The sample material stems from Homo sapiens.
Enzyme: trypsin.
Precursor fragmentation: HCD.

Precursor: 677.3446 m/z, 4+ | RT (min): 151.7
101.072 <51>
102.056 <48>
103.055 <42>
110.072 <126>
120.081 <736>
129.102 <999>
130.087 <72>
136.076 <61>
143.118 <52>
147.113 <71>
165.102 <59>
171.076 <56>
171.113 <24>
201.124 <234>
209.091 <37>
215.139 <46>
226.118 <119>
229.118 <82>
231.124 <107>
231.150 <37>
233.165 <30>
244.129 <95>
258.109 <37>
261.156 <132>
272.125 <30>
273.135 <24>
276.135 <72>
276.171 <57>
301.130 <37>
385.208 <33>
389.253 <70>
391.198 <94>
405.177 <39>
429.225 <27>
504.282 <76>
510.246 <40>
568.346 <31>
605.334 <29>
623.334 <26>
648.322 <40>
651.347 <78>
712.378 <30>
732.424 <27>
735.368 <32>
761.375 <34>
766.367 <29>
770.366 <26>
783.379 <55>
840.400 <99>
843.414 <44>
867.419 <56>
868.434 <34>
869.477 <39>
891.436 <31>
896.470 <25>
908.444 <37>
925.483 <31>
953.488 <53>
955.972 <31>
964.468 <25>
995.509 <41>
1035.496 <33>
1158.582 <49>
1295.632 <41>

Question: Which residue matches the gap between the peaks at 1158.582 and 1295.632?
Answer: For a gap of 137.050, the match is histidine (H), with residue mass 137.059.

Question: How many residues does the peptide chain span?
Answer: A total of 21 residues.

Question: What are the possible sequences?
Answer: FKDIFQEIFDKHYKTDFDKNK
Confidence in the match: 0.99
Not ruled out: none in contention

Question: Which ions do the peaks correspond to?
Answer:
101.072,Q immonium
102.056,E immonium
110.072,H immonium
120.081,F immonium
129.102,y1-H2O
130.087,y1-NH3
136.076,Y immonium
147.113,y1
201.124,int DI-CO
229.118,int DI
244.129,y2-NH3
258.109,int QE
261.156,y2
273.135,int HY-CO
276.135,int FQ
276.171,b2
301.130,int HY
389.253,y3
391.198,b3
405.177,int FQE
429.225,int KHY
504.282,b4
648.322,y10++
651.347,b5
712.378,y11++
761.375,y12-NH3++
766.367,y6
843.414,y13++
867.419,y7
891.436,b7-NH3
908.444,b7
955.972,y15-NH3++
964.468,y15++
995.509,y8
1158.582,y9
1295.632,y10

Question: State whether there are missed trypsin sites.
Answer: Missed cleavage count: 4; located after K2, K11, K14 and K19.

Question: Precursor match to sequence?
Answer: Taking 677.3445 as the calculated m/z, the error equals +0.1 ppm.

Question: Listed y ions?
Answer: y1, y2, y3, y6, y7, y8, y9, y10, y11, y13 and y15.

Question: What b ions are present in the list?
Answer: b2, b3, b4, b5 and b7.